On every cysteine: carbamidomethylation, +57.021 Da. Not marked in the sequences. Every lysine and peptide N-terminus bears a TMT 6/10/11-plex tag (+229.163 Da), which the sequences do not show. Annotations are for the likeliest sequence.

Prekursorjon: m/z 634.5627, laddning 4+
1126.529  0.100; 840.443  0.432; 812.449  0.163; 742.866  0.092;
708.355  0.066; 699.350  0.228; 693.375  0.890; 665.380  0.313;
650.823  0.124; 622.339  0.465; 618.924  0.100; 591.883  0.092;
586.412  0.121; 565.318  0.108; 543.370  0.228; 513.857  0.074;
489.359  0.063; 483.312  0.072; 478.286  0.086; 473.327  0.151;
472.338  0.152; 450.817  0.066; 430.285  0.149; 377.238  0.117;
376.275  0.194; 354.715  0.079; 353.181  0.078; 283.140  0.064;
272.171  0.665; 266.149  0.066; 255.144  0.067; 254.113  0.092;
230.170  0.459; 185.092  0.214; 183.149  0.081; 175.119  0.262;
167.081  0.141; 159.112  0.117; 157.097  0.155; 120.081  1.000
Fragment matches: imm. F (120.081); b5+ (693.375); y2+ (272.171); b4+ (622.339); whole tag (230.170); b6+ (840.443); a5+ (665.380); y1+ (175.119); y12-H3PO4++ (699.350); SP internal (185.092); a6+ (812.449); SP-CO internal (157.097); SP-H2O internal (167.081); y11-H3PO4++ (650.823); b1+ (377.238); b3+ (565.318); y13-H3PO4++ (742.866); b2+ (478.286); y2-NH3+ (255.144)
Leading candidate: FTSGAFLSPSVSVQECRT(+79.97)PR [80%]; else FTSGAFLSPSVS(+79.97)VQECRTPR [10%]; else FTSGAFLSPS(+79.97)VSVQECRTPR [5%]
Protein: Nuclear pore complex protein Nup98-Nup96 (NUP98, P52948)
Position in protein: 1053-1072
Organism: Homo sapiens

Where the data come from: The sample comes from Homo sapiens. The study asks how pancreatic cancer cells adapt to pharmacologic inhibition of the amino acid transporter LAT1. MIA PaCa-2 cells were treated with the LAT1 inhibitor JPH203, and a second experiment combined it with the AKT inhibitor MK-2206. Each experiment is one TMT-multiplexed set: the phosphoproteomics set was enriched by IMAC and run as several fractions, and the combination set was run as two runs. Enzyme: trypsin. The data come from Q Exactive.